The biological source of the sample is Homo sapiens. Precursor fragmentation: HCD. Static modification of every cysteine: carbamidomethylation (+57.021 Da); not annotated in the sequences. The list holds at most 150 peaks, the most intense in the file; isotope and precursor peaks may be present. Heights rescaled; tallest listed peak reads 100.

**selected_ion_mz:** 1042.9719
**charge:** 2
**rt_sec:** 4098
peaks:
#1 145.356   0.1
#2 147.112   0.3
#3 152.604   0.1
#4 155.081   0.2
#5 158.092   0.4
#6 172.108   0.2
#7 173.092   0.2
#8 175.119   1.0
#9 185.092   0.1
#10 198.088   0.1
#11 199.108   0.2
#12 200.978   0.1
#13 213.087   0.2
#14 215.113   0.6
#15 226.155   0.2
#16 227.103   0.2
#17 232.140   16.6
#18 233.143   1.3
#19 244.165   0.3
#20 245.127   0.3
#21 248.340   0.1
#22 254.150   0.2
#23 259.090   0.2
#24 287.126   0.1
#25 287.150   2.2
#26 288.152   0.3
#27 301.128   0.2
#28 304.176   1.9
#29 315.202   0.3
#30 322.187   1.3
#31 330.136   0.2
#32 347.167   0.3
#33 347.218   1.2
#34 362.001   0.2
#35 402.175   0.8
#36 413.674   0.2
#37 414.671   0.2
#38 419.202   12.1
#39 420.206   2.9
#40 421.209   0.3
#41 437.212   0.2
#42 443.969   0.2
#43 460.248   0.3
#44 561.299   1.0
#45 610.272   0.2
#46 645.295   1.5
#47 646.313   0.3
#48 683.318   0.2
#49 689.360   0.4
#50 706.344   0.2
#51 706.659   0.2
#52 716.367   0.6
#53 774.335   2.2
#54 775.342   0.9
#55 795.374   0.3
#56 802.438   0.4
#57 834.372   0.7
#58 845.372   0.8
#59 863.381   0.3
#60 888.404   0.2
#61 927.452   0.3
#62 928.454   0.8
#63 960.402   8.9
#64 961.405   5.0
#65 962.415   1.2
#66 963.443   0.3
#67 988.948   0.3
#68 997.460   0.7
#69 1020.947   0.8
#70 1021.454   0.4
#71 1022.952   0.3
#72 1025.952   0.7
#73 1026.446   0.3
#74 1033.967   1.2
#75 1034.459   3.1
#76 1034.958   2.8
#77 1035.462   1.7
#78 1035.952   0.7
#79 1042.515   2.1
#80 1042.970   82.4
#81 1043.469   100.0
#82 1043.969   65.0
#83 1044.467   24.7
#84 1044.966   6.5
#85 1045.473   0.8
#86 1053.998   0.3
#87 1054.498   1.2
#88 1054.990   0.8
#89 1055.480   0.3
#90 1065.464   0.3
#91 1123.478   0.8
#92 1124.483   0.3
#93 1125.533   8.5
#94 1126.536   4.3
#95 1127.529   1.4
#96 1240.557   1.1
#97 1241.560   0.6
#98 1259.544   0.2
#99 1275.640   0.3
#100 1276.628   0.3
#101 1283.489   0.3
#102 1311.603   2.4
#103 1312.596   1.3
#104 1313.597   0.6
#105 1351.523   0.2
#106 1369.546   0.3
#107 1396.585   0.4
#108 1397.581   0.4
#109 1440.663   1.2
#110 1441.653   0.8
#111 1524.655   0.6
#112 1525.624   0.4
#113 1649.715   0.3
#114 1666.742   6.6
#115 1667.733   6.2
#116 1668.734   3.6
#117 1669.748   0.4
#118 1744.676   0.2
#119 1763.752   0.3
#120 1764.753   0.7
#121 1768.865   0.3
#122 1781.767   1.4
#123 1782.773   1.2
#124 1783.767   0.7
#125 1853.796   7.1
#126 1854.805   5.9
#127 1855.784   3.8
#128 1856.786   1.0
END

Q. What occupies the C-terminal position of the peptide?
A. R, that is, arginine.

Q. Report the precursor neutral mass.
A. By the relation M = (m/z − 1.00728) × 2, M is 2083.929 Da.

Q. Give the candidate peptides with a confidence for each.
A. FRDPEEADYCIQTLDGR
Estimated probability: 0.99

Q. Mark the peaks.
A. 158.092 y1-NH3, 175.119 y1, 185.092 int(DP-CO), 199.108 int(PE-CO), 213.087 int(DP), 215.113 y2-NH3, 227.103 int(PE), 232.140 y2, 233.143 y2 isotope, 259.090 int(EE), 287.150 b2-NH3, 288.152 b2-NH3 isotope, 304.176 b2, 330.136 y3-NH3, 347.167 y3, 402.175 b3-NH3, 419.202 b3, 420.206 b3 isotope, 421.209 b3 2nd isotope, 460.248 y4, 561.299 y5, 645.295 b5, 689.360 y6, 774.335 b6, 775.342 b6 isotope, 802.438 y7, 845.372 b7, 960.402 b8, 961.405 b8 isotope, 962.415 b8 2nd isotope, 1033.967 parent-H2O++, 1034.459 parent-NH3++, 1034.958 parent-NH3++ isotope, 1035.462 parent-NH3++ 2nd isotope, 1042.970 parent++, 1043.469 parent++ isotope, 1043.969 parent++ 2nd isotope, 1044.467 parent++ 3rd isotope, 1123.478 b9, 1124.483 b9 isotope, 1125.533 y9, 1126.536 y9 isotope, 1127.529 y9 2nd isotope, 1240.557 y10, 1241.560 y10 isotope, 1283.489 b10, 1311.603 y11, 1312.596 y11 isotope, 1313.597 y11 2nd isotope, 1396.585 b11, 1397.581 b11 isotope, 1440.663 y12, 1524.655 b12, 1649.715 y14-NH3, 1666.742 y14, 1667.733 y14 isotope, 1668.734 y14 2nd isotope, 1669.748 y14 3rd isotope, 1763.752 y15-H2O, 1764.753 y15-NH3, 1781.767 y15, 1782.773 y15 isotope, 1783.767 y15 2nd isotope, 1853.796 b15, 1854.805 b15 isotope

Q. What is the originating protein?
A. 17S U2 SnRNP complex component HTATSF1 (HTATSF1, O43719), residues 319 to 335.